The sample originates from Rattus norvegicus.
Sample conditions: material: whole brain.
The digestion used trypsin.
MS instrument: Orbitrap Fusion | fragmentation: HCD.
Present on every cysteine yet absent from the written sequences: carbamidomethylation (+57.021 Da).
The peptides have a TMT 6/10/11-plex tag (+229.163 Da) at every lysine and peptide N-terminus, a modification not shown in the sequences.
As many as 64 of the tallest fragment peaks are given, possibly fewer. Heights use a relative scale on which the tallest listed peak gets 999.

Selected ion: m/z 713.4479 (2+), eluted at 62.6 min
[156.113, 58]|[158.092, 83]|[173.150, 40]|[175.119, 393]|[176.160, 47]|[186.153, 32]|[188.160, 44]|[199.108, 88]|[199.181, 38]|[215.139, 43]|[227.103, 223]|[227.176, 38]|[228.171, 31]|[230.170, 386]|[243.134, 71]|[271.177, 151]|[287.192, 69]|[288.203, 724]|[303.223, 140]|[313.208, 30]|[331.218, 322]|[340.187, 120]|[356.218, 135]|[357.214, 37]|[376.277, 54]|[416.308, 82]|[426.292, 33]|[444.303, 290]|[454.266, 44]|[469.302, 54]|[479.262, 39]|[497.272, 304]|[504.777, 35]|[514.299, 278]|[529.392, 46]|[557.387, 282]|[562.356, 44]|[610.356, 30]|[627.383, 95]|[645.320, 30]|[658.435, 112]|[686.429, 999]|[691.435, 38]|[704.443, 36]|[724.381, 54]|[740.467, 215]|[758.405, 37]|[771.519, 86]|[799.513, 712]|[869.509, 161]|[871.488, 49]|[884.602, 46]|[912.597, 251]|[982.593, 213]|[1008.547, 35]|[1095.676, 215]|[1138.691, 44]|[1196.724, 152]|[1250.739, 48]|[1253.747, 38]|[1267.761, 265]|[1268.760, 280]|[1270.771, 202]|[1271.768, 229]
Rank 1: TLLELIPELR
Posterior probability: 99%
Close rivals: none in contention
PTMs: only the fixed ones | Monoisotopic mass: 1424.8806 Da | Intensity explained: 79% | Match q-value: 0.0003 | Organism: Rattus norvegicus | Observed mass: 1424.881 Da | Residues the ladder does not order: P7-E8
Assigned peaks:
158.092  y1-NH3
175.119  y1
199.108  PE-CO internal
199.181  LL-CO internal
215.139  LE-CO internal
227.103  PE internal
227.176  LL internal
230.170  cleaved tag
243.134  LE internal
271.177  y2-NH3
288.203  y2
303.223  a1
331.218  b1
340.187  IPE internal
356.218  LLE internal
416.308  a2
426.292  b2-H2O
444.303  b2
469.302  LLEL internal
497.272  y4-NH3
514.299  y4
529.392  a3
557.387  b3
610.356  y5-NH3
627.383  y5
658.435  a4
686.429  b4
704.443  prec-H2O(2+)
740.467  y6
771.519  a5
799.513  b5
869.509  y7
884.602  a6
912.597  b6
982.593  y8
1095.676  y9
1138.691  b8